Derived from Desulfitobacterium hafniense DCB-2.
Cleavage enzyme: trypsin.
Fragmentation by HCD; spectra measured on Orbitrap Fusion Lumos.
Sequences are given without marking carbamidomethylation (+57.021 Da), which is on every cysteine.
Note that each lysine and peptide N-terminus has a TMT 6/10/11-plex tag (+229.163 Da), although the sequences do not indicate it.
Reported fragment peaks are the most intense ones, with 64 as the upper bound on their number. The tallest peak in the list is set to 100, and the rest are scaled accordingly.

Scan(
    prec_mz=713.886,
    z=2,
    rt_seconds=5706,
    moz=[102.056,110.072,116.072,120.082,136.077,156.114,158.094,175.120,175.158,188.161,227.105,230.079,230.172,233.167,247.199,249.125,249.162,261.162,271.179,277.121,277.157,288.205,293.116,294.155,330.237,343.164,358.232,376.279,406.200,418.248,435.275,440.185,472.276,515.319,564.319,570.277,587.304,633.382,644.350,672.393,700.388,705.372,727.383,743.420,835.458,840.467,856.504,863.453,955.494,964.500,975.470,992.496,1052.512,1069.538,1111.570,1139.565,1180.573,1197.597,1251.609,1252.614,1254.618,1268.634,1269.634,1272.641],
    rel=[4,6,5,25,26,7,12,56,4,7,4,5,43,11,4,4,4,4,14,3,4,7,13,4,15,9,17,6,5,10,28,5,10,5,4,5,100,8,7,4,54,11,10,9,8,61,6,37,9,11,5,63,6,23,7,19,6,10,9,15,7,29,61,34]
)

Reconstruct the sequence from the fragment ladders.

Charge 2+ and m/z 713.886 put the neutral mass of the precursor at 1425.757 Da.

With water plus a proton (19.018) as the starting point, the y ladder from the C-terminus reads:
y1 175.120: +156.102 = R
y2 288.205: +113.085 = L/I
y3 435.275: +147.070 = F
y4 564.319: +129.044 = E
y5 727.383: +163.064 = Y
y6 840.467: +113.084 = L/I
y7 955.494: +115.027 = D
y8 1069.538: +114.044 = N
MH+ minus the last y ion: 357.23 = Q with the terminal +229.16

Reading from the N-terminal end, the b series starts at a proton (1.007):
b1 358.232: +357.225 = Q with the terminal +229.16
b2 472.276: +114.044 = N
b3 587.304: +115.028 = D
b4 700.388: +113.084 = L/I
b5 863.453: +163.065 = Y
b6 992.496: +129.043 = E
b7 1139.565: +147.069 = F
Step from the final b ion to the whole peptide (MH+ - H2O): 269.19 = a gap, perhaps L/I + R

The match is QNDIYEFLR (calculated mass 1425.746 Da). The masses do not tell L from I, so that choice is not read from the ladders.

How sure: firm
Fragment matches: y1 at 175.120, y2 at 288.205, y3 at 435.275, y4 at 564.319, y5 at 727.383, y6 at 840.467, y7 at 955.494, y8 at 1069.538, b1 at 358.232, b2 at 472.276, b3 at 587.304, b4 at 700.388, b5 at 863.453, b6 at 992.496, b7 at 1139.565, y1-NH3 at 158.094, y2-NH3 at 271.179, y3-NH3 at 418.248, y8-NH3 at 1052.512, b3-NH3 at 570.277, b6-NH3 at 975.470, a1 at 330.237, a4 at 672.393, a5 at 835.458, a6 at 964.500, a7 at 1111.570, precursor-NH3^2+ at 705.372, ND internal at 230.079, FL-CO internal at 233.167, EF-CO internal at 249.125, IY-CO internal at 249.162, FL internal at 261.162, EF internal at 277.121, IY internal at 277.157, YE internal at 293.116, NDI internal at 343.164, IYE internal at 406.200, YEF internal at 440.185, imm. E at 102.056, imm. F at 120.082, imm. Y at 136.077, cleaved tag at 230.172